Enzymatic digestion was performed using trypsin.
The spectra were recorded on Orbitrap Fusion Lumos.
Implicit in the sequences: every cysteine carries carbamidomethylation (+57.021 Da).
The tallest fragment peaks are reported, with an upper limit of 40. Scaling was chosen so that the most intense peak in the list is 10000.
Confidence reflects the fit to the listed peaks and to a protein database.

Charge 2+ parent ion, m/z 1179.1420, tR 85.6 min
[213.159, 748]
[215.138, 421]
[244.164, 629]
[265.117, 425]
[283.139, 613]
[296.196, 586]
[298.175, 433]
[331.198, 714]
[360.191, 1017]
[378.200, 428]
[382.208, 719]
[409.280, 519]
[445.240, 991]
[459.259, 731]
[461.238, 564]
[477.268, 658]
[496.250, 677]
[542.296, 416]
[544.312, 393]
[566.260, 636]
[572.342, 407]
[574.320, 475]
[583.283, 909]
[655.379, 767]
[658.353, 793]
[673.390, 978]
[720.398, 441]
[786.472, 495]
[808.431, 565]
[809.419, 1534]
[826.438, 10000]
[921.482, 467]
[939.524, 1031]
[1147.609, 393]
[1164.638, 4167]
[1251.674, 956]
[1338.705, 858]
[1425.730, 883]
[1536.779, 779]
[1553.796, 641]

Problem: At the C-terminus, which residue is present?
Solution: K, that is, lysine.

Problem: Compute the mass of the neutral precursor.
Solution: 2356.269 Da, found by subtracting 1.00728 from the m/z and multiplying the difference by 2.

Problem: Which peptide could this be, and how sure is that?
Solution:
#1 VLYTLTLQSSSPGAIPANVNSPK - 0.99

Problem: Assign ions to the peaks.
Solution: [(213.159, "b2"), (215.138, "int TL"), (244.164, "y2"), (265.117, "int YT"), (283.139, "int PAN"), (331.198, "y3"), (360.191, "int LYT-H2O"), (378.200, "int LYT"), (382.208, "int PANV"), (445.240, "y4"), (459.259, "b4-H2O"), (477.268, "b4"), (496.250, "int PANVN"), (544.312, "y5"), (572.342, "b5-H2O"), (583.283, "int PANVNS"), (658.353, "y6"), (673.390, "b6-H2O"), (786.472, "b7-H2O"), (808.431, "y8-H2O"), (809.419, "y8-NH3"), (826.438, "y8"), (939.524, "y9"), (1147.609, "y12-NH3"), (1164.638, "y12"), (1251.674, "y13"), (1338.705, "y14"), (1425.730, "y15"), (1536.779, "y16-NH3"), (1553.796, "y16")]

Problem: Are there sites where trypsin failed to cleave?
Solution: Zero.

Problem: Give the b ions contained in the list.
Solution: b2 and b4.

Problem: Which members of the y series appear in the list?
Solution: y2, y3, y4, y5, y6, y8, y9, y12, y13, y14, y15 and y16.